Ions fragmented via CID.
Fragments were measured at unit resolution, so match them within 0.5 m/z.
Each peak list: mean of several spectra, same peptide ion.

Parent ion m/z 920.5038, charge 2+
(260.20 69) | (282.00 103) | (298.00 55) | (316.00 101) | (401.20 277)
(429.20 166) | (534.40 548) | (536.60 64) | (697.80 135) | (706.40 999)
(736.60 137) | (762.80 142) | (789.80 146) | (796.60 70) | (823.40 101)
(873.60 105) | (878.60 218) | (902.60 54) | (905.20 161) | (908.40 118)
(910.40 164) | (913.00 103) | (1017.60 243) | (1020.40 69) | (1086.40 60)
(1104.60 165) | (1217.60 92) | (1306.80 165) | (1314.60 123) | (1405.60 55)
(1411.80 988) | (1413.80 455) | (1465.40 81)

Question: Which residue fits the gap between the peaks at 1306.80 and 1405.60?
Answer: Taking the difference yields 98.80, in agreement with valine (V), residue mass 99.07.

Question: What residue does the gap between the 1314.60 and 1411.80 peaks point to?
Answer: Spacing 97.20 -> proline (P), residue mass 97.05.

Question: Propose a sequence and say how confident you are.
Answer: FPALPPLSPALSDVPYR
Match confidence: 0.99
Alternative assignments: none in contention

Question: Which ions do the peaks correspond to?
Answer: {"706.40": "y13(2+)", "1411.80": "y13", "534.40": "y4", "401.20": "a4", "1017.60": "y9", "429.20": "b4", "1104.60": "y10 or b11", "1306.80": "b13", "762.80": "y14(2+)", "736.60": "b7", "1314.60": "y12", "316.00": "b3", "823.40": "b8", "1217.60": "y11", "298.00": "b3-H2O", "1405.60": "b14"}

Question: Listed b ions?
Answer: b3, b4, b7, b8, b13 and b14.

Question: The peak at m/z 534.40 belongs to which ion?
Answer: Ion: y4. m/z: 534.40. Corresponds to the last 4 residues (VPYR), charge 1+.

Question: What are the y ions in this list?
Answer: y4, y9, y11, y12, y13 and y14.

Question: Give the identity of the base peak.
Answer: Ion y13(2+) is the peak at m/z 706.40: the last 13 residues (PPLSPALSDVPYR), charge 2+.